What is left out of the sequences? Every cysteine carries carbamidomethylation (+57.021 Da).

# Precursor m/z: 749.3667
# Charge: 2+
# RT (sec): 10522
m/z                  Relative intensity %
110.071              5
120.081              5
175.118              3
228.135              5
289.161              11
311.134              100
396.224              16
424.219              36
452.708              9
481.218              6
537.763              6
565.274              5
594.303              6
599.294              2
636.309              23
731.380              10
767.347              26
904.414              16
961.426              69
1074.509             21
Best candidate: [Gln->pyro-Glu]-QAQLLGHMAFEGGR (0.99)
Modifications: cyclisation to pyroglutamate on the N-terminus; Elemental formula: C65H100N20O19S; Matched intensity: 98%; Protein: Gamma-glutamylputrescine oxidase (puuB, Q88K44); Residues: 94-107; Observed mass: 1496.719 Da; Residues whose order the peaks leave open: Q1-Q3, F10-E11
Assignments: 311.134 [b3], 961.426 [y9], 424.219 [b4], 767.347 [y7], 636.309 [y6], 1074.509 [y10], 904.414 [y8], 396.224 [a4], 289.161 [y3], 731.380 [b7], 452.708 [y8++], 481.218 [y9++], 594.303 [y11++], 537.763 [y10++], 120.081 [imm(F)], 110.071 [imm(H)], 565.274 [y5], 175.118 [y1]

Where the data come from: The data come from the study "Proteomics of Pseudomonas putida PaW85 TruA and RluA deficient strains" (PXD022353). The biological source of the sample is Pseudomonas putida KT2440. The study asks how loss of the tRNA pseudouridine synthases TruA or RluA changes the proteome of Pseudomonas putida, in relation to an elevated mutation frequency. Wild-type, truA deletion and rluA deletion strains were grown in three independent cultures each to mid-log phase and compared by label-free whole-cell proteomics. Sample conditions: strain: PaW85 (KT2440 isogenic); material: whole cells; genotype: truA deletion; medium: M9 glucose + casamino acids; time: mid-log phase. Proteins were proteolysed with trypsin. Acquisition instrument: LTQ Orbitrap XL.